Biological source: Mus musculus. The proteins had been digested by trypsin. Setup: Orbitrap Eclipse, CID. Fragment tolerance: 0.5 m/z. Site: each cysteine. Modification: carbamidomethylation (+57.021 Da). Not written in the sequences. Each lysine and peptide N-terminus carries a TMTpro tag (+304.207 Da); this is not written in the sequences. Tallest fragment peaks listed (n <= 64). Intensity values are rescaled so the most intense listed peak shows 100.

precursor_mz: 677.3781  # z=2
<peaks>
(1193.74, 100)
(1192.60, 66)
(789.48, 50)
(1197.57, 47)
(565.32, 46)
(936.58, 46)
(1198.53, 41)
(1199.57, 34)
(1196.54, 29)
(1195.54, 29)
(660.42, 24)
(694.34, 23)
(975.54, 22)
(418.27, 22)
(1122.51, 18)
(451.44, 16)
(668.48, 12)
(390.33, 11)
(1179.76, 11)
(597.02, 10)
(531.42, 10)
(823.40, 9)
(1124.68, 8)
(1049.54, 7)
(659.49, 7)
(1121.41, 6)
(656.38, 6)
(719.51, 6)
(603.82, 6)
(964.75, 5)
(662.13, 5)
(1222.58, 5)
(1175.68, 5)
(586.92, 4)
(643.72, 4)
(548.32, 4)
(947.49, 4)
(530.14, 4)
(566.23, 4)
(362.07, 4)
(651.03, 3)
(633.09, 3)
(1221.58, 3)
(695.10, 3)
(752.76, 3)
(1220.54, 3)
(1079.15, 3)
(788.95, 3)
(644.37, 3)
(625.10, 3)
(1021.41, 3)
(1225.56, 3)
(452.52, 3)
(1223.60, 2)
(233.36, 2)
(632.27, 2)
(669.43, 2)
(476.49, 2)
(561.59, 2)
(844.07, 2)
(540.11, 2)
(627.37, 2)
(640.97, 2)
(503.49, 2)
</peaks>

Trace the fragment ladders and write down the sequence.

Converting the precursor at m/z 677.3781 (2+) to neutral mass gives 1352.742 Da.

Here is the y series, read from the C-terminus and starting from water plus a proton (19.018):
y? 565.32: +546.30 = perhaps K(+304.21) + N (order unknown)
y? 694.34: +129.02 = E
y? 823.40: +129.06 = E
y? 936.58: +113.18 = L/I
Gap from the last y ion to MH+: 417.17 = L/I with the terminal +304.21

b ladder from the N-terminus, baseline proton = 1.007:
b1 418.27: +417.26 = L/I with the terminal +304.21
b2 531.42: +113.15 = L/I
b3 660.42: +129.00 = E
b4 789.48: +129.06 = E
b5 975.54: +186.06 = W
b6 1122.51: +146.97 = F
b7 1179.76: +57.25 = G
Step from the last b ion to MH+ less water: 155.98 = R

ILEEWFGR, calculated mass 1352.741 Da, is the peptide that was matched. These steps cannot tell L from I.

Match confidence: high, 99%
Identified fragments: 390.33 a1, 418.27 b1, 503.49 a2, 531.42 b2, 548.32 y4-NH3, 565.32 y4, 566.23 y4 13C, 660.42 b3, 668.48 parent-H2O++, 694.34 y5, 789.48 b4, 823.40 y6, 936.58 y7, 975.54 b5, 1122.51 b6, 1179.76 b7